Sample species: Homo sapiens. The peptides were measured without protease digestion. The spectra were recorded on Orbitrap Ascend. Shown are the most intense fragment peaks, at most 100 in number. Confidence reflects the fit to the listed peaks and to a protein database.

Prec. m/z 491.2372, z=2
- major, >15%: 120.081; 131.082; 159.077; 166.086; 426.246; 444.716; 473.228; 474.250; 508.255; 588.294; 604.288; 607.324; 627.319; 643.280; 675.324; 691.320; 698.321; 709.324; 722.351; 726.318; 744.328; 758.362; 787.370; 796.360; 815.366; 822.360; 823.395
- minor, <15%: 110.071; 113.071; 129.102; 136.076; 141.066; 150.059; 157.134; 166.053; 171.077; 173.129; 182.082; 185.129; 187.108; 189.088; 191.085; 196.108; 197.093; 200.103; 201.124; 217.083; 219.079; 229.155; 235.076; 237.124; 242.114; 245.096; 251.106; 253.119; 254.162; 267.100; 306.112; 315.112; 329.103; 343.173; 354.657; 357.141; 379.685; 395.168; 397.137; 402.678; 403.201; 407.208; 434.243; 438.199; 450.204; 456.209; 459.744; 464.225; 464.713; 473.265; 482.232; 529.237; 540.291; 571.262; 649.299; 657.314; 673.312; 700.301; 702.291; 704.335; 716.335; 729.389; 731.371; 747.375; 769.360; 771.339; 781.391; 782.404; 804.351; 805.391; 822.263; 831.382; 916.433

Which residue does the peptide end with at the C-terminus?
M, methionine.

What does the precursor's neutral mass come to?
That works out to 980.460 Da: (m/z − 1.00728) × 2.

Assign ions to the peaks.
150.059  y1 +M
251.106  y2 +T
407.208  y3 +R
508.255  y4 +T
607.324  y5 +V
722.351  y6 +D
823.395  y7 +T
159.077  b2 +GT
731.371  b7
704.335  y6-18
805.391  y7-18
403.201  y7-18(2+)
141.066  b2-18
242.114  b3-18
357.141  b4-18
456.209  b5-18
131.082  a2
482.232  parent-18(2+)

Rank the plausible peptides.
GTTDVTRTM
Confidence: confident